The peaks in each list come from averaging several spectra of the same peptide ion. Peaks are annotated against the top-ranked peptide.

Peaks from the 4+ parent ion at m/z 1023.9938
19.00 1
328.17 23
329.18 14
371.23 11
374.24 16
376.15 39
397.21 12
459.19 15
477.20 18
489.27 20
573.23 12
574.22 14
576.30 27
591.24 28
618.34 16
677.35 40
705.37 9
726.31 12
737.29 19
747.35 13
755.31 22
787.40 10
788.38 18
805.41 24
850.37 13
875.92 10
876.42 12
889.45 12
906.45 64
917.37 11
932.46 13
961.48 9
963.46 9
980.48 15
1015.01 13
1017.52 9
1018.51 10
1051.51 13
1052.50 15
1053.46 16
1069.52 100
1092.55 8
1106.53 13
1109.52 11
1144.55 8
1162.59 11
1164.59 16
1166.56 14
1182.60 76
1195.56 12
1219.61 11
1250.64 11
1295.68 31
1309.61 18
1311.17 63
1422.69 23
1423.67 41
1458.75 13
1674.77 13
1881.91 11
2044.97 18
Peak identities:
mz,ion
371.23,b4
374.24,y3
376.15,PYD internal
477.20,PYDT internal
489.27,y4
576.30,y5
591.24,PYDTN internal
677.35,y6
787.40,y7-18
788.38,y7-17
805.41,y7
875.92,b16-18(2+)
876.42,b16-18(2+) iso1
906.45,y8
932.46,b17-18(2+)
1051.51,y9-18
1052.50,y9-17
1069.52,y9
1106.53,y18(2+)
1164.59,y10-18
1182.60,y10
1295.68,y11
1309.61,b12
1423.67,b13
1458.75,y12
1881.91,b17
2044.97,b18
Call: GSIIANMLQEHDNPFTLYPYDTNYLIYTQTSDLNK (confidence 90%)
Modified residues: none; Chemical formula: C184H274N44O60S; Monoisotopic mass: 4091.9463 Da; Intensity explained: 60%; Cleavages seen: 15 of 34; Taxon: Escherichia coli

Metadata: The sample comes from Escherichia coli. Fragmentation method: HCD.